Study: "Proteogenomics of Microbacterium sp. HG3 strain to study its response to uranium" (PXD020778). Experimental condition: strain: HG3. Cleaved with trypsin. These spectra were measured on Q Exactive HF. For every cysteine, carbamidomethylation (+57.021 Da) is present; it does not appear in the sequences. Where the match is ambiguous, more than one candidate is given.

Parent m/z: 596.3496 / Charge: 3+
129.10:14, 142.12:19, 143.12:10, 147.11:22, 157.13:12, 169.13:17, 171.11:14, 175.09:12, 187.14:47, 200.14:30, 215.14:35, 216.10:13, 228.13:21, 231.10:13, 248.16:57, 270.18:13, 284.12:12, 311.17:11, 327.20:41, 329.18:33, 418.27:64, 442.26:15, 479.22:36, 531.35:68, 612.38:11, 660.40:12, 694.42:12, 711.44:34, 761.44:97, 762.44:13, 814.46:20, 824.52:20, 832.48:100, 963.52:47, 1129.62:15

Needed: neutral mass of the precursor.
Take the m/z, subtract 1.00728, multiply what remains by 3, and you get 1786.027 Da.

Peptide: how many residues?
Residues: 17.

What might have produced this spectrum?
LTNLVVALMATEIGLTK
Confidence in the match: firm

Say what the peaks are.
y1-H2O at 129.10 | internal VA-CO at 143.12 | y1 at 147.11 | internal VA at 171.11 | a2 at 187.14 | internal NL-CO at 200.14 | b2 at 215.14 | internal TN at 216.10 | internal NL at 228.13 | internal TE at 231.10 | y2 at 248.16 | internal VVA at 270.18 | b3-H2O at 311.17 | internal NLV at 327.20 | b3 at 329.18 | y4 at 418.27 | b4 at 442.26 | y5 at 531.35 | y6 at 660.40 | b7-NH3 at 694.42 | b7 at 711.44 | y7 at 761.44 | y8-H2O at 814.46 | b8 at 824.52 | y8 at 832.48 | y9 at 963.52 | y11-H2O at 1129.62

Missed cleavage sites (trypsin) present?
There are none.